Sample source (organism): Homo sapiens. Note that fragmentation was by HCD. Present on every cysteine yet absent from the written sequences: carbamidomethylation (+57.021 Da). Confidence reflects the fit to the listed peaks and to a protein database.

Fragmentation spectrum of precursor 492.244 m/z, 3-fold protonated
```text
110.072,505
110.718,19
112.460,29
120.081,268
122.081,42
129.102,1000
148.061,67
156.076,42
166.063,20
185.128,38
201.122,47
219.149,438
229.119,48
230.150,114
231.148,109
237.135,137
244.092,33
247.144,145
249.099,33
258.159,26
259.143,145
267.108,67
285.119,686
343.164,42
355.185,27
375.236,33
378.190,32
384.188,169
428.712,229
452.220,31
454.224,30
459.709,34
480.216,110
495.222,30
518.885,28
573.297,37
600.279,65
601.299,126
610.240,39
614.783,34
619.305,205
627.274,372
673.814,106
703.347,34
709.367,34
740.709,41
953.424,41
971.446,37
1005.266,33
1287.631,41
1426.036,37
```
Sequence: KFVEDTKNEVHE - 99%
Cleavages seen: 10 of 11; Order taken from the database: N8-E9
Ion assignments: H immonium 110.072; F immonium 120.081; y1 148.061; internal VE-CO 201.122; internal FV-CO 219.149; internal VE 229.119; internal TK 230.150; internal VH 237.135; internal NE 244.092; internal FV 247.144; b2-H2O 258.159; b2-NH3 259.143; y2-H2O 267.108; y2 285.119; internal NEV 343.164; b3 375.236; y6 2+ 378.190; y3 384.188; y7 2+ 428.712; internal NEVH 480.216; y4-H2O 495.222; y10 2+ 600.279; b5-H2O 601.299; b5 619.305; y5 627.274; y11 2+ 673.814; y8 971.446